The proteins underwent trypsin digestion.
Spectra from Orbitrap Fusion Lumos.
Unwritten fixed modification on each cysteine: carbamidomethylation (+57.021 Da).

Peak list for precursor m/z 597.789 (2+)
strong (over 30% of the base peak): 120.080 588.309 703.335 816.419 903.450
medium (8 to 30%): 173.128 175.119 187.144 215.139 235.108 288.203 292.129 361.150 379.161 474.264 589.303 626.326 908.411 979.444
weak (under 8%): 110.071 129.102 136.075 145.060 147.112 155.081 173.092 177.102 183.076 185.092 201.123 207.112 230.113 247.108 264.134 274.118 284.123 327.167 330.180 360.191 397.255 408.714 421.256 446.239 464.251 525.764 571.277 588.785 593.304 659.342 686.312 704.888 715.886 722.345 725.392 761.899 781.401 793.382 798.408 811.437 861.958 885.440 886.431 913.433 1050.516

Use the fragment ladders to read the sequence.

At charge 2+, a precursor m/z of 597.789 gives a neutral mass of 1193.563 Da.

Beginning at water plus a proton (19.018), read the y ions from the C-terminus:
y1 175.119: +156.101 = R
y2 288.203: +113.084 = L/I
y? 474.264: +186.061 = tentatively W, or A + D, or E + G, order unknown
y? 588.309: +114.045 = N
y? 703.335: +115.026 = D
y? 816.419: +113.084 = L/I
y? 903.450: +87.031 = S
y? 1050.516: +147.066 = F
MH+ - last y ion: 144.05 = tentatively G + S, order unknown

Series: b; read from: N-terminus; start: a proton (1.007):
b2 145.060: +144.053 = tentatively G + S, order unknown
b3 292.129: +147.069 = F
b4 379.161: +87.032 = S

Partial sequence: {144.053}FSLDN{186.061}LR. Each L may be isoleucine.

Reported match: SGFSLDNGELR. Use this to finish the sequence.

144.053 = SG (calculated 144.053)
186.061 = GE (calculated 186.064)
Whole peptide: calculated 1193.568 Da, measured 1193.563.

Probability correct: 99%
Interpreted peaks: 903.450 y8 | 120.080 Imm-F | 703.335 y6 | 816.419 y7 | 588.309 y5 | 292.129 b3 | 361.150 b4-H2O | 288.203 y2 | 235.108 FS internal | 474.264 y4 | 175.119 y1 | 379.161 b4 | 173.128 SL-CO internal | 1050.516 y9 | 885.440 y8-H2O | 207.112 FS-CO internal | 145.060 b2 | 201.123 SL internal | 886.431 y8-NH3 | 686.312 y6-NH3 | 274.118 b3-H2O | 571.277 y5-NH3 | 588.785 p-H2O^2 | 798.408 y7-H2O | 408.714 y7^2 | 264.134 a3 | 525.764 y9^2
Apparently also in the isolation window: TLADAEGDVFR/2 at m/z 597.29, with 215.139 b2 | 421.256 y3 | 593.304 y5 | 722.345 y6 | 793.382 y7 | 908.411 y8 | 979.444 y9